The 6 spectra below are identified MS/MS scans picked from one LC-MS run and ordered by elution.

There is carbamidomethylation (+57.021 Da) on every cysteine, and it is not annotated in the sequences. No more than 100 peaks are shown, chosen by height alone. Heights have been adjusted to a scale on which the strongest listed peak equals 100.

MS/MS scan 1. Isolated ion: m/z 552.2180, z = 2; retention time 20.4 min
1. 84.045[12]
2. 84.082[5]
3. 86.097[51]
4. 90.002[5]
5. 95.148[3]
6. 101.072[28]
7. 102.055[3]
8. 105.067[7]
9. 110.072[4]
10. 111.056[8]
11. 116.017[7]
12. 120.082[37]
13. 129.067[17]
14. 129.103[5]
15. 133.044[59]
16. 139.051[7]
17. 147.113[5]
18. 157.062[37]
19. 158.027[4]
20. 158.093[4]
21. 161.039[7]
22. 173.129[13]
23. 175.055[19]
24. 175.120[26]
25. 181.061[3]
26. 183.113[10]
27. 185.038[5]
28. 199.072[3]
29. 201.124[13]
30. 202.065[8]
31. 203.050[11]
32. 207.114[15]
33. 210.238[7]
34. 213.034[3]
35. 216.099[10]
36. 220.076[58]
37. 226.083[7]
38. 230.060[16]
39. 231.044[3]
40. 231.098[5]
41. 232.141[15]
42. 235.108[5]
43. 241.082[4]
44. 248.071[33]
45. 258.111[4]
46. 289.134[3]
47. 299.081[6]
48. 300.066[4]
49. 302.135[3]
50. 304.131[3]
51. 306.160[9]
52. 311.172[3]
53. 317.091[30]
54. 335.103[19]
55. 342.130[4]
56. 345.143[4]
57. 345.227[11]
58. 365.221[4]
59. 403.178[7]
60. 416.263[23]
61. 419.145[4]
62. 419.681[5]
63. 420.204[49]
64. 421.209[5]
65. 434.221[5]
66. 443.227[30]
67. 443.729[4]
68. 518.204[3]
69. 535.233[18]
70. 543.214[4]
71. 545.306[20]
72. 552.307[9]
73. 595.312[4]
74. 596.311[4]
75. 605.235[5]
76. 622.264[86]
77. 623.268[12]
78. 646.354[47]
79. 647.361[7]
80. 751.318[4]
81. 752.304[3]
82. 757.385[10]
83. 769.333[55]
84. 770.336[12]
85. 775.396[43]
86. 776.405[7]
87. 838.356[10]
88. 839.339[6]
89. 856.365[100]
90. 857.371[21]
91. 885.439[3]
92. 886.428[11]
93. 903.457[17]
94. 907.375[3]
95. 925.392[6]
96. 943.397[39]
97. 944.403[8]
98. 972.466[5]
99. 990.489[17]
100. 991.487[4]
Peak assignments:
175.120	y1
306.160	y2
420.204	y3
535.233	y4
622.264	y5
769.333	y6
856.365	y7
943.397	y8
248.071	b2
335.103	b3
158.093	y1-NH3
289.134	y2-NH3
403.178	y3-NH3
518.204	y4-NH3
605.235	y5-NH3
751.318	y6-H2O
752.304	y6-NH3
838.356	y7-H2O
839.339	y7-NH3
419.681	y7-H2O²⁺
925.392	y8-H2O
230.060	b2-H2O
317.091	b3-H2O
133.044	a1
220.076	a2
543.214	p-H2O²⁺
207.114	SF-CO internal
235.108	SF internal
120.082	immonium F
421.209	y3 isotope
623.268	y5 isotope
770.336	y6 isotope
857.371	y7 isotope
944.403	y8 isotope
Leading candidate: CSSFSDNMR 99%
PTMs: only the fixed ones
Molecular formula: C42H66N14O17S2
Order taken from the database: none

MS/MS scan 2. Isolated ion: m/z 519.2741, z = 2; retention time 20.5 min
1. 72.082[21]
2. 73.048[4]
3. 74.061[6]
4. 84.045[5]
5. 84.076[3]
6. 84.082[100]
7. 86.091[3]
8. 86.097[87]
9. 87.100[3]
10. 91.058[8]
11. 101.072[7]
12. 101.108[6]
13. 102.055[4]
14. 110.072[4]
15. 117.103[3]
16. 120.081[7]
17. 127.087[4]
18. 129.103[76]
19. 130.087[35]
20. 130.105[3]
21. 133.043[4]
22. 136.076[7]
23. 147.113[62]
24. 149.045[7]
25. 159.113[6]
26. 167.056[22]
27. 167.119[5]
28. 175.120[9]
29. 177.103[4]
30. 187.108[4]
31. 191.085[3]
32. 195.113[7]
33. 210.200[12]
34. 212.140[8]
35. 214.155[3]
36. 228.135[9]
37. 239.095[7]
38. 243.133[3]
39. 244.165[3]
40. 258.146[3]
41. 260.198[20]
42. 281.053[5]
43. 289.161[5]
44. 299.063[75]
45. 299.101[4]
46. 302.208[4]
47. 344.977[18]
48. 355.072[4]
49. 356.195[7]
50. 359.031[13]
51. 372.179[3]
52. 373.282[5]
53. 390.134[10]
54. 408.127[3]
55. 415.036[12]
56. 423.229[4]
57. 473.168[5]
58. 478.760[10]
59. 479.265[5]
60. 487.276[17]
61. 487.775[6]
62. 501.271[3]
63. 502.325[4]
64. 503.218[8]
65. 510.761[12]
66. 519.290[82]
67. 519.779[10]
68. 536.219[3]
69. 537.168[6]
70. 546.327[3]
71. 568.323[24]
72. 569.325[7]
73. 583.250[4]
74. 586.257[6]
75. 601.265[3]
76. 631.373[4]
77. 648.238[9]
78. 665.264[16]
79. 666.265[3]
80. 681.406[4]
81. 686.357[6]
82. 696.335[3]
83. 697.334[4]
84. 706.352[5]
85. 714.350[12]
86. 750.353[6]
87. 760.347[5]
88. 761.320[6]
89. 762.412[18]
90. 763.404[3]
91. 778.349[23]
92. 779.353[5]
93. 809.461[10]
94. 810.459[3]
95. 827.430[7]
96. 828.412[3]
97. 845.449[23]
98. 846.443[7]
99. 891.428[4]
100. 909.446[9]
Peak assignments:
147.113	y1
260.198	y2
373.282	y3
502.325	y4
631.373	y5
762.412	y6
909.446	y7
536.219	b4
665.264	b5
778.349	b6
891.428	b7
129.103	y1-H2O
130.087	y1-NH3
845.449	y7-CH4SO
212.140	b2-CH4SO
601.265	b5-CH4SO
648.238	b5-NH3
714.350	b6-CH4SO
761.320	b6-NH3
827.430	b7-CH4SO
101.108	a1
750.353	a6
487.276	p-CH4SO²⁺
510.761	p-NH3²⁺
372.179	EEI internal
390.134	MEE internal
408.127	M[+15.9949]ME internal
503.218	MEEI internal
537.168	M[+15.9949]MEE internal
84.045	immonium E-H2O
84.082	immonium K-NH3
86.097	immonium L/I
102.055	immonium E
87.100	immonium L/I isotope
130.105	y1-H2O isotope
487.775	p-CH4SO²⁺ isotope
666.265	b5 isotope
779.353	b6 isotope
Leading candidate: KM[+15.9949]MEEIIK 95%
PTMs: oxidation on M2
Molecular formula: C44H80N10O14S2
Order taken from the database: none

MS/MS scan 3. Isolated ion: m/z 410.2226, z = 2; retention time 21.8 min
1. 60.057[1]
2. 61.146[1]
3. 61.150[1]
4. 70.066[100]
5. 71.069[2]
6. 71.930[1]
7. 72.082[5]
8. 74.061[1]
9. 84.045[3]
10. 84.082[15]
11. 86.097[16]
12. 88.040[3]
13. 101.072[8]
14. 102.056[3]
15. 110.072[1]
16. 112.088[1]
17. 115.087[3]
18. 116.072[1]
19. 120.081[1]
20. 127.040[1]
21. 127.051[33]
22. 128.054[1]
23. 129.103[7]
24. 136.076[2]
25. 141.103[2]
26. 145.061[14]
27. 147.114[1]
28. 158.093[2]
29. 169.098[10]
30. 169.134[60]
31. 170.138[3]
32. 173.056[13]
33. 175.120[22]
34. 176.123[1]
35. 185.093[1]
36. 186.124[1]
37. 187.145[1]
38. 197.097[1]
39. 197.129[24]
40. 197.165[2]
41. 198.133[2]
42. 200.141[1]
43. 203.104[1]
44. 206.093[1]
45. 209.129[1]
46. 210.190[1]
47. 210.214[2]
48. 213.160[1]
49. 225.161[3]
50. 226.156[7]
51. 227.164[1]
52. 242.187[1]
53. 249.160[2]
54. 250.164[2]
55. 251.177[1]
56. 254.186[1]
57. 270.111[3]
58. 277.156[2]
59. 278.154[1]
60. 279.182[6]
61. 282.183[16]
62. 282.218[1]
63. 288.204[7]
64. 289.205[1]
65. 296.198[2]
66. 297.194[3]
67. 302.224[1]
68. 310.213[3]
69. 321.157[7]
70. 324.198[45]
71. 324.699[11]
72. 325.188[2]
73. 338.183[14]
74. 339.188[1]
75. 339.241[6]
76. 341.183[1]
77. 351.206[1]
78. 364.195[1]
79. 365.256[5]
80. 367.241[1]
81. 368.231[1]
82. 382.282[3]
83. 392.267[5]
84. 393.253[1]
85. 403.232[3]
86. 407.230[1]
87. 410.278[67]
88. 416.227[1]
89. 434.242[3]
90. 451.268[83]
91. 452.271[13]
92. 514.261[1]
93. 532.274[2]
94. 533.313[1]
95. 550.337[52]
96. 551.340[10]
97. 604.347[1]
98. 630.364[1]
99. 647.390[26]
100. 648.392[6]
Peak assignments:
175.120	y1
338.183	y2
451.268	y3
550.337	y4
647.390	y5
324.198	y5²⁺
173.056	b2
270.111	b3
158.093	y1-NH3
321.157	y2-NH3
434.242	y3-NH3
533.313	y4-NH3
630.364	y5-NH3
145.061	a2
169.134	PV-CO internal
197.129	PV internal
213.160	VI internal
249.160	IY-CO internal
277.156	IY internal
310.213	PVI internal
70.066	immonium P
72.082	immonium V
86.097	immonium L/I
88.040	immonium D
112.088	immonium R-NH3
136.076	immonium Y
71.069	immonium P isotope
170.138	PV-CO internal isotope
176.123	y1 isotope
198.133	PV internal isotope
324.699	y5²⁺ isotope
339.188	y2 isotope
452.271	y3 isotope
551.340	y4 isotope
648.392	y5 isotope
Leading candidate: GDPVIYR 99%
PTMs: none
Molecular formula: C37H58N10O11
Order taken from the database: G1-D2

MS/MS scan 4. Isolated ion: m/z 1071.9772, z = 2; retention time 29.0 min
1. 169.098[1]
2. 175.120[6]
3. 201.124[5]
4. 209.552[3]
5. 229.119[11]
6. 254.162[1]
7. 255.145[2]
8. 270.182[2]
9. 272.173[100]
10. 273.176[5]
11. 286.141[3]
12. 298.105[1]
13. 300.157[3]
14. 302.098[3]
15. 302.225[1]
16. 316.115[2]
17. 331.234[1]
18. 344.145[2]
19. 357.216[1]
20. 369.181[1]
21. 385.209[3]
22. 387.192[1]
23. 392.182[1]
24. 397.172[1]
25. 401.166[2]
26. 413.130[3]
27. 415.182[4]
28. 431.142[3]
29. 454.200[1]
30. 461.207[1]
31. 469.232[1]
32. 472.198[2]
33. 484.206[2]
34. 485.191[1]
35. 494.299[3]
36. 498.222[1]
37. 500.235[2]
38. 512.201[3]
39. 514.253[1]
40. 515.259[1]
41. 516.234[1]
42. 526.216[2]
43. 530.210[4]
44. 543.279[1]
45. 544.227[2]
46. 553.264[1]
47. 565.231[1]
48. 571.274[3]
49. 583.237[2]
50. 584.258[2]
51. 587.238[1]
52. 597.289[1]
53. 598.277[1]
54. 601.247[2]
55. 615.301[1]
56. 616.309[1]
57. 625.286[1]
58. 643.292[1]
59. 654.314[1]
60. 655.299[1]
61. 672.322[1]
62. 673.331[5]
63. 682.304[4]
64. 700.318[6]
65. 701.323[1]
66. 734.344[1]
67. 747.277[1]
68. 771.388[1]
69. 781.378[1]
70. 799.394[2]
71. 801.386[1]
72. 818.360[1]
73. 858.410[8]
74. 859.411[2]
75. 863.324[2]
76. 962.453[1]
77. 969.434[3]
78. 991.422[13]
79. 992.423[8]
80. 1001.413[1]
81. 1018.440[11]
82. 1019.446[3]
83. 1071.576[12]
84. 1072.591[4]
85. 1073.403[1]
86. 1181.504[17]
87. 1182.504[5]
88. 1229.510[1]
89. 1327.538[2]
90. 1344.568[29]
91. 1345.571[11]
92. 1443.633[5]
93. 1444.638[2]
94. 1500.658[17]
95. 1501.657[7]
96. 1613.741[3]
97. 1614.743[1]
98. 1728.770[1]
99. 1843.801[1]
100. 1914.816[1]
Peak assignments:
175.120	y1
272.173	y2
673.331	y6
801.386	y7
858.410	y8
1018.440	y9
1181.504	y10
1344.568	y11
1443.633	y12
1500.658	y13
1613.741	y14
1728.770	y15
1843.801	y16
229.119	b2
300.157	b3
415.182	b4
530.210	b5
643.292	b6
700.318	b7
799.394	b8
962.453	b9
254.162	y2-H2O
255.145	y2-NH3
1001.413	y9-NH3
1327.538	y11-NH3
397.172	b4-H2O
512.201	b5-H2O
625.286	b6-H2O
682.304	b7-H2O
781.378	b8-H2O
201.124	a2
615.301	a6
672.322	a7
771.388	a8
270.182	LGV internal
286.141	DLG internal
298.105	EAD-H2O internal
302.098	ADD internal
316.115	EAD internal
344.145	DDL internal
385.209	DLGV internal
401.166	DDLG internal
431.142	EADD internal
273.176	y2 isotope
701.323	b7 isotope
859.411	y8 isotope
1019.446	y9 isotope
1182.504	y10 isotope
1345.571	y11 isotope
1444.638	y12 isotope
1501.657	y13 isotope
1614.743	y14 isotope
Leading candidate: VEADDLGVYYCGQGTQDPR 99%
PTMs: only the fixed ones
Molecular formula: C90H135N25O34S
From protein: Ig-like domain-containing protein (A0A452TSB7)
Order taken from the database: V1-E2, G14-D17

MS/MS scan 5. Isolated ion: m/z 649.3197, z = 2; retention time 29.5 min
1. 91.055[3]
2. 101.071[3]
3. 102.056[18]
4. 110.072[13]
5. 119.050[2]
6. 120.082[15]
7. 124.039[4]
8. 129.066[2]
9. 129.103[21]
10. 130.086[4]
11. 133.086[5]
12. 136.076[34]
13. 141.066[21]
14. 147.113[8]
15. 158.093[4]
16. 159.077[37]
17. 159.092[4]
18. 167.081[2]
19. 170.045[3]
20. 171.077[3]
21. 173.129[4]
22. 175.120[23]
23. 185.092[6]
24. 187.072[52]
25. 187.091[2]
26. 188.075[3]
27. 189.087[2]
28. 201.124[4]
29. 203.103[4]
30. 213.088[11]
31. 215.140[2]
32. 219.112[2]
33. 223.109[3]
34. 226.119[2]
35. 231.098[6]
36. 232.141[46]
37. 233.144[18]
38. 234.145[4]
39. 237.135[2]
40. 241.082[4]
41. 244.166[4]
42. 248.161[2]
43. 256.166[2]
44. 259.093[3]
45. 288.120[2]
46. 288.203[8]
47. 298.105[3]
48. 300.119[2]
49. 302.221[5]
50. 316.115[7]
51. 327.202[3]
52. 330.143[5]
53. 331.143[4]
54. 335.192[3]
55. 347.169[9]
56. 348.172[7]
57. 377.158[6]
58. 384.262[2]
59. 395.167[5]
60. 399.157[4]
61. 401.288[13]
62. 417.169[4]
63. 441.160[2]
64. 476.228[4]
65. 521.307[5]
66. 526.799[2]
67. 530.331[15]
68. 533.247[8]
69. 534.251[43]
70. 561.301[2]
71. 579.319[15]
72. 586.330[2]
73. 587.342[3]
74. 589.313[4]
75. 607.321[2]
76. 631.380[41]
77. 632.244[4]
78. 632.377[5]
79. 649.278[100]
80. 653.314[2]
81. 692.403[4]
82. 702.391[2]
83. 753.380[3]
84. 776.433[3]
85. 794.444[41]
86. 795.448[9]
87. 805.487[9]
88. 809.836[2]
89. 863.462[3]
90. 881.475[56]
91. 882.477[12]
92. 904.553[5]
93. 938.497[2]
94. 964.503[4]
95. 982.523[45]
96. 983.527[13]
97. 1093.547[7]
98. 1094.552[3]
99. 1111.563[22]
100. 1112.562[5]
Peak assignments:
175.120	y1
288.203	y2
401.288	y3
530.331	y4
631.380	y5
794.444	y6
881.475	y7
982.523	y8
1111.563	y9
187.072	b2
316.115	b3
158.093	y1-NH3
384.262	y3-NH3
776.433	y6-H2O
863.462	y7-H2O
1093.547	y9-H2O
298.105	b3-H2O
159.077	a2
288.120	a3
171.077	TS-H2O internal
189.087	TS internal
203.103	ET-CO internal
213.088	ET-H2O internal
231.098	ET internal
241.082	EE-H2O internal
259.093	EE internal
102.056	immonium E
136.076	immonium Y
188.075	b2 isotope
795.448	y6 isotope
882.477	y7 isotope
983.527	y8 isotope
1094.552	y9-H2O isotope
1112.562	y9 isotope
Leading candidate: GEETSYTELLR 99%
PTMs: none
Molecular formula: C55H88N14O22
Order taken from the database: G1-E2

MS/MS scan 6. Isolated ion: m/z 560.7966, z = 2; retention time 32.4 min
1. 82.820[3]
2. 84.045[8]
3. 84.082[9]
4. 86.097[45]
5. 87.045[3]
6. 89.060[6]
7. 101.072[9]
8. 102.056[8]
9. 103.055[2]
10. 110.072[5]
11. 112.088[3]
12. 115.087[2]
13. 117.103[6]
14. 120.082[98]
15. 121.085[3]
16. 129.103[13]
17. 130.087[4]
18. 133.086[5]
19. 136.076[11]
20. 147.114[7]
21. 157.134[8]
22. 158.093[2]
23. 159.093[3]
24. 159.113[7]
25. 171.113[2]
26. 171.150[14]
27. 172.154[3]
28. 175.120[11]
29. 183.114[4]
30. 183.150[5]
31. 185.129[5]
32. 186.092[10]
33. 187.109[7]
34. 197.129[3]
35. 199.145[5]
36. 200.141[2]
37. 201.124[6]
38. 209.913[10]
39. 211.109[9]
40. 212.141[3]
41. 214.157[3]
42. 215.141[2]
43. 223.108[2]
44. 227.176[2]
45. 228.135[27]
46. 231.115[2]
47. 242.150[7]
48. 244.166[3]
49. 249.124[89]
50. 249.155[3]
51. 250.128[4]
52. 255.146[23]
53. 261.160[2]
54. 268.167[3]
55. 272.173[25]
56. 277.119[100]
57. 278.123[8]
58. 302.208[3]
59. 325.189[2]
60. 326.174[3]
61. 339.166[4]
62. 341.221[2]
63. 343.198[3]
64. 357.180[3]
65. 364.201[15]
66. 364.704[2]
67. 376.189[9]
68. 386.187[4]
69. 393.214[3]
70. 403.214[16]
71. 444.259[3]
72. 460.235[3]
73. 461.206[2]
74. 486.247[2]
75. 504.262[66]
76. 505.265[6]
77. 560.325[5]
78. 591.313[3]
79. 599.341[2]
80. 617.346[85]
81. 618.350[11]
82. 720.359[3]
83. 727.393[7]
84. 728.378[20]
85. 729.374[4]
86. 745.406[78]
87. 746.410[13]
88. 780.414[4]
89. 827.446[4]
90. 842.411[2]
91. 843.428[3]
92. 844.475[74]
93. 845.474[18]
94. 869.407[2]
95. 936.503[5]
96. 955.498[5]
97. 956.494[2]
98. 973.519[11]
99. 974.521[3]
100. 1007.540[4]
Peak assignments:
175.120	y1
272.173	y2
403.214	y3
504.262	y4
617.346	y5
745.406	y6
844.475	y7
973.519	y8
277.119	b2
376.189	b3
158.093	y1-NH3
255.146	y2-NH3
386.187	y3-NH3
486.247	y4-H2O
599.341	y5-H2O
727.393	y6-H2O
728.378	y6-NH3
364.201	y6-H2O²⁺
827.446	y7-NH3
249.124	a2
197.129	IT-H2O internal
200.141	VQ-CO internal
215.141	IT internal
228.135	VQ internal
325.189	QIT-H2O internal
339.166	EVQ-H2O internal
343.198	QIT internal
357.180	EVQ internal
84.045	immonium E-H2O
86.097	immonium L/I
101.072	immonium Q
102.056	immonium E
112.088	immonium R-NH3
120.082	immonium F
121.085	immonium F isotope
250.128	a2 isotope
278.123	b2 isotope
364.704	y6-H2O²⁺ isotope
505.265	y4 isotope
618.350	y5 isotope
729.374	y6-NH3 isotope
746.410	y6 isotope
845.474	y7 isotope
Leading candidate: FEVQITMPR 99%
PTMs: none
Molecular formula: C50H81N13O14S
Order taken from the database: none
Likely co-fragmented peptide: IAGVYEDLLK (2+, m/z 560.82): y1 147.114, b2 185.129, b3 242.150, b4 341.221, y6 780.414, y8 936.503, b9 974.521, y9 1007.540

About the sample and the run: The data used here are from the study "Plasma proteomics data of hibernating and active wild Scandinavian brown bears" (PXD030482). Species: Ursus arctos arctos. Sample details: material: blood plasma (EDTA); extract: 50K MWCO filter permeate. Enzymatic digestion was performed using trypsin. Acquisition: HCD on Q Exactive HF.